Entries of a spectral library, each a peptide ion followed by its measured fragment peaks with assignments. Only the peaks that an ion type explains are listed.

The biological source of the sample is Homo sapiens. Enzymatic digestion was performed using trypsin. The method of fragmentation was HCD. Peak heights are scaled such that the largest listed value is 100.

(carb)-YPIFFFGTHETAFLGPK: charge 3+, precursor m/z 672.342
183.149 36.7 internal PI-CO
207.076 3.6 b1
211.144 19.2 internal PI
233.165 3.9 internal IF-CO
244.165 7.6 y2
261.159 3.5 internal IF
267.149 9.0 internal FF-CO
295.143 5.3 internal FF
301.187 11.2 y3
304.128 4.5 b2
358.212 9.8 y7-H2O^2
414.271 5.2 y4
500.268 9.6 y9^2
505.278 3.5 internal PIFF
579.300 10.4 y11^2
603.649 26.6 y16^3
632.373 5.1 y6
643.828 3.7 y12-H2O^2
652.836 29.7 y12^2
726.368 34.6 y13^2
733.427 14.8 y7
790.900 12.3 y14-H2O^2
799.903 100.0 y14^2
856.448 28.1 y15^2
862.464 19.3 y8
904.969 17.8 y16^2
999.528 12.0 y9
1100.566 3.7 y10
1157.591 15.3 y11
1304.665 9.5 y12
Confidence: high, 99%